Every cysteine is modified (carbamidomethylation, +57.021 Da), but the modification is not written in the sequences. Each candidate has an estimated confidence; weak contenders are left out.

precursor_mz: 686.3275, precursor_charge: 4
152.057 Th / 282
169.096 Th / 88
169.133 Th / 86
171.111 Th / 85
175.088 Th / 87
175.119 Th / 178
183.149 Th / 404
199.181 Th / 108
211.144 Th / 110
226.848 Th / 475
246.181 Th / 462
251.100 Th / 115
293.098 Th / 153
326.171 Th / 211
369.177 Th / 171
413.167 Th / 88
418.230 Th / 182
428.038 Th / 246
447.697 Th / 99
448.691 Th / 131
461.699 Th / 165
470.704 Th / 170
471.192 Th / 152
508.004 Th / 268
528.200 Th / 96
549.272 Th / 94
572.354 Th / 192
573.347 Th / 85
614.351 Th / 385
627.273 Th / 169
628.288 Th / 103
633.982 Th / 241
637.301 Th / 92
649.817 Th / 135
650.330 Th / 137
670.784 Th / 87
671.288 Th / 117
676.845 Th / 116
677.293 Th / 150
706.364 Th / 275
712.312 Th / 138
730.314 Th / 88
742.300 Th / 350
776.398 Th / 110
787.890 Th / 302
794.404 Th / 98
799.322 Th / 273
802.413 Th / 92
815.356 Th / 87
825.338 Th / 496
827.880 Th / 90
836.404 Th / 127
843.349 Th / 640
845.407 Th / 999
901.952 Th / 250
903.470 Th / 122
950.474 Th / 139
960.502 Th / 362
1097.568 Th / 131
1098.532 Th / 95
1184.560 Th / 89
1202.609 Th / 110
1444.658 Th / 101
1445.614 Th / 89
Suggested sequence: MAMHGVDTPIDYLNSHGTSTPVGDVK
ID confidence: very strong
Elemental formula: C117H184N32O40S2 | Calculated mass: 2741.2789 Da | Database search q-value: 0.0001 | Protein match: 3-oxoacyl-[acyl-carrier-protein] synthase 1 (fabB, P0A953) | Protein positions: 283-308 | Precursor neutral mass: 2741.281 Da | Order taken from the database: M1-G5, N14-S15, T18-T20, P21-V22, G23-D24, V25-K26
Matched peaks:
152.057 Th / 282 "?"
169.096 Th / 88 "?"
169.133 Th / 86 "?"
171.111 Th / 85 "?"
175.088 Th / 87 "a2"
175.119 Th / 178 "?"
183.149 Th / 404 "internal-PI-CO"
199.181 Th / 108 "?"
211.144 Th / 110 "internal-PI"
226.848 Th / 475 "?"
246.181 Th / 462 "y2"
251.100 Th / 115 "?"
293.098 Th / 153 "?"
326.171 Th / 211 "internal-PID"
369.177 Th / 171 "internal-PVGD"
413.167 Th / 88 "b8-H2O 2+"
418.230 Th / 182 "y4"
428.038 Th / 246 "?"
447.697 Th / 99 "?"
448.691 Th / 131 "?"
461.699 Th / 165 "b9-H2O 2+"
470.704 Th / 170 "b9 2+"
471.192 Th / 152 "?"
508.004 Th / 268 "?"
528.200 Th / 96 "b5"
549.272 Th / 94 "?"
572.354 Th / 192 "?"
573.347 Th / 85 "?"
614.351 Th / 385 "y6"
627.273 Th / 169 "b6"
628.288 Th / 103 "?"
633.982 Th / 241 "y18 3+"
637.301 Th / 92 "?"
649.817 Th / 135 "y13 2+"
650.330 Th / 137 "?"
670.784 Th / 87 "?"
671.288 Th / 117 "?"
676.845 Th / 116 "?"
677.293 Th / 150 "?"
706.364 Th / 275 "y14 2+"
712.312 Th / 138 "?"
730.314 Th / 88 "?"
742.300 Th / 350 "b7"
776.398 Th / 110 "?"
787.890 Th / 302 "y15 2+"
794.404 Th / 98 "?"
799.322 Th / 273 "?"
802.413 Th / 92 "?"
815.356 Th / 87 "a8"
825.338 Th / 496 "b8-H2O"
827.880 Th / 90 "?"
836.404 Th / 127 "y16-H2O 2+"
843.349 Th / 640 "b8"
845.407 Th / 999 "y16 2+"
901.952 Th / 250 "y17 2+"
903.470 Th / 122 "y9"
950.474 Th / 139 "y18 2+"
960.502 Th / 362 "y10"
1097.568 Th / 131 "y11"
1098.532 Th / 95 "?"
1184.560 Th / 89 "?"
1202.609 Th / 110 "?"
1444.658 Th / 101 "b13"
1445.614 Th / 89 "?"

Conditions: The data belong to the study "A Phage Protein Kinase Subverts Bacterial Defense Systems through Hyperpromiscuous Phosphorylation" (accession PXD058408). Origin (species): Escherichia coli. The study asks how the T7 phage kinase (T7K, gene 0.7) counteracts bacterial defences, using phosphoproteomics of E. coli infected with wild-type T7 and kinase mutants, other phages, or carrying defence systems. The design includes uninfected controls, kinase knockout and catalytic-dead T7 mutants, time courses, and three biological replicates per infection state. Sample details: material: cells. The proteins were cleaved with trypsin. MS2 fragmentation method: HCD.